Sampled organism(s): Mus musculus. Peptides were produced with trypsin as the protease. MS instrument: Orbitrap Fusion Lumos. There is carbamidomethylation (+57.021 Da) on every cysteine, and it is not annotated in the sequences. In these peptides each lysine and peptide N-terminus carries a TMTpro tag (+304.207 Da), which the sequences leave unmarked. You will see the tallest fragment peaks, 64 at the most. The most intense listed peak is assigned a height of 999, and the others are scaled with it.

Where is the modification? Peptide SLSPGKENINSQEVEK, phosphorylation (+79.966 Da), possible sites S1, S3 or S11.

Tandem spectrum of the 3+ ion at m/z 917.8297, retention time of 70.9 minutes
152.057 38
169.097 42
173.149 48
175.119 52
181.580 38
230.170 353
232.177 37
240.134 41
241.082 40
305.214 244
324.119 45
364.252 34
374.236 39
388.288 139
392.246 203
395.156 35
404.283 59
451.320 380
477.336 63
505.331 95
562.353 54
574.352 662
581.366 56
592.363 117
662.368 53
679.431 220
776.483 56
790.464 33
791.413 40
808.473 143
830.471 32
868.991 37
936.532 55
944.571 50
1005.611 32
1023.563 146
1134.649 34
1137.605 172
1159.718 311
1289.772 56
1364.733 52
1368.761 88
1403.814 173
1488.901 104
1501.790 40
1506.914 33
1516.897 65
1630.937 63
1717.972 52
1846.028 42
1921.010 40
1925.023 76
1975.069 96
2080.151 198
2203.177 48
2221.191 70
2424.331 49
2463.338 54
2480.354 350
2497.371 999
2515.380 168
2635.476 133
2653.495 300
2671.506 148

With the modification at S3, the peptide reads SLS[Phospho]PGKENINSQEVEK. S3, not S1, is consistent with b1+ at 392.246 and b2+ at 505.331. S3 accounts for y6+ at 1023.563, y7+ at 1137.605 and y13+ at 2080.151, which S11 cannot do.

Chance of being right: 0.99
Interpreted peaks: y1+ = 451.320, y3+ = 679.431, y4+ = 808.473, y5+ = 936.532, y6+ = 1023.563, y7+ = 1137.605, y9+ = 1364.733, y13+ = 2080.151, b1+ = 392.246, b2+ = 505.331, b8+ = 1501.790, y2-H2O+ = 562.353, y4-H2O+ = 790.464, b3-H3PO4+ = 574.352, b7-H3PO4+ = 1289.772, b8-H3PO4+ = 1403.814, b9-H3PO4+ = 1516.897, b10-H3PO4+ = 1630.937, b11-H3PO4+ = 1717.972, b12-H3PO4+ = 1846.028, b13-H3PO4+ = 1975.069, b15-H3PO4+ = 2203.177, a1+ = 364.252, a2+ = 477.336, internal PGKEN = 830.471, cleaved tag = 305.214